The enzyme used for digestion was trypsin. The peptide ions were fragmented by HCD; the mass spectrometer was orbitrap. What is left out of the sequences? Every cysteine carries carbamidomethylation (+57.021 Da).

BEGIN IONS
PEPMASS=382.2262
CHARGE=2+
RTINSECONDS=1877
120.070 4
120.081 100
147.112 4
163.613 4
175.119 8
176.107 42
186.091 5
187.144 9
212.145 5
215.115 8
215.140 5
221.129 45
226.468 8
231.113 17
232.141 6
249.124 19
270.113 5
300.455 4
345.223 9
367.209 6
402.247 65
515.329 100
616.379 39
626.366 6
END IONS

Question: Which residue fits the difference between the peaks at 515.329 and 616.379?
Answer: The interval measures 101.050 and matches threonine (T), residue mass 101.048.

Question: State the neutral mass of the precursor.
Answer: 762.438 Da, calculated as (m/z − 1.00728) × 2.

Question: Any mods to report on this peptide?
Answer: No, none.

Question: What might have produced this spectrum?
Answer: FTLGIGR (almost certain, 99%)

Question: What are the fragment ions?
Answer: y1+ = 175.119, y2+ = 232.141, y3+ = 345.223, y4+ = 402.247, y5+ = 515.329, y6+ = 616.379, b2+ = 249.124, y2-NH3+ = 215.115, b2-H2O+ = 231.113, a2+ = 221.129, int(TL-CO) = 187.144, int(TL) = 215.140, immonium F = 120.081

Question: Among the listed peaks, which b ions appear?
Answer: b2.